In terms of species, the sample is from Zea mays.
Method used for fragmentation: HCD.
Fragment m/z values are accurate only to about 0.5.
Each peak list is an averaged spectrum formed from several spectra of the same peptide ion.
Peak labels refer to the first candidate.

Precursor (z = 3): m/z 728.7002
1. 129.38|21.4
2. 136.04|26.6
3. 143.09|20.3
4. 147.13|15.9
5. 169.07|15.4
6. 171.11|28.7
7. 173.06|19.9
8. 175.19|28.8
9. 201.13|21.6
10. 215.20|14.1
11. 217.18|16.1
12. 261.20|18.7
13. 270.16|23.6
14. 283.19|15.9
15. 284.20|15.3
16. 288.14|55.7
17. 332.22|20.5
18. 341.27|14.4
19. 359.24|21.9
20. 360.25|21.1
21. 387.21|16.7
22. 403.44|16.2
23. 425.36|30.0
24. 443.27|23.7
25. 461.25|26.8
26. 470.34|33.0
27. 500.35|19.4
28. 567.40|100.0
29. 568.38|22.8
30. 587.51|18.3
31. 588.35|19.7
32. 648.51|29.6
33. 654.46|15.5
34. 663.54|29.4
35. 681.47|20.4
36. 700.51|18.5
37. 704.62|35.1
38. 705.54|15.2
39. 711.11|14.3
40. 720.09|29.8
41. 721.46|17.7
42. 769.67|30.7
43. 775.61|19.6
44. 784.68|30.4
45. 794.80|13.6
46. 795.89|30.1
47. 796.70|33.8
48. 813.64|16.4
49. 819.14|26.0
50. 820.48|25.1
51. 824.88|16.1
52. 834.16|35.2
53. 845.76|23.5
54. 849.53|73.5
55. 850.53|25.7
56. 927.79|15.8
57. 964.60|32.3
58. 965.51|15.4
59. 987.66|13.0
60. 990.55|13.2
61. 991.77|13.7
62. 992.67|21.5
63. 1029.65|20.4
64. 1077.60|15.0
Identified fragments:
- 147.13: y1 +K
- 470.34: y4 +PPE
- 567.40: y5 +P
- 681.47: y6 +N
- 341.27: y6^2
- 849.53: y8 +PA
- 425.36: y8^2
- 964.60: y9 +D
- 1077.60: y10 +I
- 288.14: b3 +STV
- 171.11: b2-H2O
- 990.55: b9-H2O
- 136.04: imm(Y)
- 568.38: y5 M+1
- 850.53: y8 M+1
- 965.51: y9 M+1
Putative peptide: STVPFSEPYVIDPANPPPEK (99%)
Bond coverage: 8 of 19; Stretches of unproven order: S1-V3, P4-V10, P13-A14, P17-E19